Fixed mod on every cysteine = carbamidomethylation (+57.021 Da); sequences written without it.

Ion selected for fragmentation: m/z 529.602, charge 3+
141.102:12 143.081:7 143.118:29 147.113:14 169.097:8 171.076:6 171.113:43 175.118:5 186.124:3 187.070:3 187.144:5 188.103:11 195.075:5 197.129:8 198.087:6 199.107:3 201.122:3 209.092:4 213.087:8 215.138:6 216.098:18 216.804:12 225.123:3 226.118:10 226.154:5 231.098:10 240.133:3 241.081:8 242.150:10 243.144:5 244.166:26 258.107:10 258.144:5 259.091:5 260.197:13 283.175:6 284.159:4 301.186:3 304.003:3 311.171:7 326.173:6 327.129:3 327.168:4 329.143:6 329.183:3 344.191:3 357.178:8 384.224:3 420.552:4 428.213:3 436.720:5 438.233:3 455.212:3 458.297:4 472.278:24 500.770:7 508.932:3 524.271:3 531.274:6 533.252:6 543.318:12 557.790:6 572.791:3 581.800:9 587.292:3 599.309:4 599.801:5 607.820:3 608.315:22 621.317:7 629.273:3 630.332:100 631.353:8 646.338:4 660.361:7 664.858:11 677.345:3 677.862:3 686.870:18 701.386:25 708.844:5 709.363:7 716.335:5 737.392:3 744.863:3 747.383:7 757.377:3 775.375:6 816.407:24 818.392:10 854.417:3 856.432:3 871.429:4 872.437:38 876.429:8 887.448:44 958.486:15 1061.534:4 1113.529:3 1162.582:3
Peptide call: EEITNKPN[+0.9840]SDTLPK, 99%
Molecular formula: C67H111N17O27
Monoisotopic mass: 1585.7835 Da
Explained intensity: 23%
Bond coverage: 10 of 13
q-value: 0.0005
Organism: Bos taurus
Stretches of unproven order: S9-D10, T11-L12
Marked peaks: 872.437 is y_8 | 244.166 is y_2 | 608.315 is y_11^2 | 147.113 is y_1 | 664.858 is y_12^2 | 231.098 is a_2 | 241.081 is b_2-H2O | 500.770 is y_9^2 | 660.361 is y_6 | 311.171 is int(ITN-H2O) | 557.790 is y_10^2 | 775.375 is y_7 | 226.154 is y_2-H2O | 259.091 is b_2 | 599.801 is y_11-NH3^2 | 436.720 is y_8^2 | 458.297 is y_4 | 599.309 is y_11-H2O^2 | 757.377 is y_7-H2O | 629.273 is int(PN[+0.9840]SDTL) | 428.213 is y_8-NH3^2 | 344.191 is int(TNK) | 329.183 is int(ITN) | 455.212 is b_4-H2O | 854.417 is y_8-H2O

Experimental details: This sample is of Bos taurus origin. Sample conditions: material: testes parenchyma. The peptides come from proteins digested with trypsin. These are HCD spectra acquired on Q Exactive.